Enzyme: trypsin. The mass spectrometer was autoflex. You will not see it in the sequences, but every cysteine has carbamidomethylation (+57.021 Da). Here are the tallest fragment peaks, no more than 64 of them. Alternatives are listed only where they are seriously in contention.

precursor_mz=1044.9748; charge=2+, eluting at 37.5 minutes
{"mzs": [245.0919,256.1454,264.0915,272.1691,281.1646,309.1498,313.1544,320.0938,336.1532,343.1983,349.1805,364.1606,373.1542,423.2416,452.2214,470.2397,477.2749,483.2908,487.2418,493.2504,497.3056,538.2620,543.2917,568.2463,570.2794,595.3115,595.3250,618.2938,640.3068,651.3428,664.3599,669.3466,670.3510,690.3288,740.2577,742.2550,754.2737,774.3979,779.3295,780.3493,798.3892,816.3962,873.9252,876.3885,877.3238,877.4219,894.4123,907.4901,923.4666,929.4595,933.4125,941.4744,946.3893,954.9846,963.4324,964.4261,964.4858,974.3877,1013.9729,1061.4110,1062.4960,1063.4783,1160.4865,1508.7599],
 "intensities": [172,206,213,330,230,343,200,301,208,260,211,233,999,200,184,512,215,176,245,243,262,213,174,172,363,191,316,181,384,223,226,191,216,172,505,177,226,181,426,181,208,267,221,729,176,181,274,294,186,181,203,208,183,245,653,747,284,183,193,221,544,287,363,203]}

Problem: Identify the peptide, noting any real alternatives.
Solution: M(ox)PQLTASAIVSPHGDES(ph)PR
Conf.: 99%

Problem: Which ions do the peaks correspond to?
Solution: 245.09 [b2] | 272.17 [y2] | 343.20 [internal QLT] | 373.15 [b3] | 470.24 [y4-H3PO4] | 640.31 [b6-H2O] | 740.26 [y6] | 779.33 [y7-H3PO4] | 798.39 [b8-H2O] | 816.40 [b8] | 873.93 [y17-H3PO4++] | 876.39 [y8-H3PO4] | 877.32 [y7] | 929.46 [b9] | 963.43 [y9-H3PO4] | 974.39 [y8] | 1061.41 [y9] | 1062.50 [y10-H3PO4] | 1160.49 [y10]

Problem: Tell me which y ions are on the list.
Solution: y2, y6, y7, y8, y9 and y10.

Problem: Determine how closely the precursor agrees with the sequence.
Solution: Taking 1044.9746 as the calculated m/z, the error equals +0.2 ppm.

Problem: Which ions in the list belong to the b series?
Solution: b2, b3, b8 and b9.